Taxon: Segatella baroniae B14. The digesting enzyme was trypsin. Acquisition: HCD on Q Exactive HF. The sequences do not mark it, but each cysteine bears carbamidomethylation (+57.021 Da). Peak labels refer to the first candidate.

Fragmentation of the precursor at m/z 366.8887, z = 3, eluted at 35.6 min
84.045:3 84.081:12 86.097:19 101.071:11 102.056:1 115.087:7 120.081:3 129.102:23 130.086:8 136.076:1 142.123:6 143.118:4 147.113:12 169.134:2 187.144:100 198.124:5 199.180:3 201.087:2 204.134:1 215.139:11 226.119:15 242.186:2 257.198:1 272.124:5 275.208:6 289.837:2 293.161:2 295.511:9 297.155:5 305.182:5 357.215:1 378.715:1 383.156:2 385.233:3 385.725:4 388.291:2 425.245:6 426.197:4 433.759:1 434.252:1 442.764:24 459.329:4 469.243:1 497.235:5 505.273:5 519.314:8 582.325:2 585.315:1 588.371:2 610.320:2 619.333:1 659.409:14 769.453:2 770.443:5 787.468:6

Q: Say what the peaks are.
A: y1 (147.113), y2 (275.208), y3 (388.291), y4 (459.329), y5 (588.371), y6 (659.409), y7 (787.468), y8²⁺ (442.764), y8³⁺ (295.511), b2 (215.139), y1-H2O (129.102), y1-NH3 (130.086), y2-H2O (257.198), y7-H2O (769.453), y7-NH3 (770.443), y7-H2O²⁺ (385.233), y7-NH3²⁺ (385.725), y8-H2O²⁺ (433.759), y8-NH3²⁺ (434.252), a2 (187.144), PQ-CO internal (198.124), AE internal (201.087), PQ internal (226.119), LK internal (242.186), AEA internal (272.124), PQA internal (297.155), PQAE internal (426.197), PQAEA internal (497.235), PQAEAL internal (610.320), immonium E-H2O (84.045), immonium K-NH3 (84.081), immonium L/I (86.097), immonium Q (101.071), immonium E (102.056)

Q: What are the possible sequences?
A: {"TIPQAEALKK": "firm"}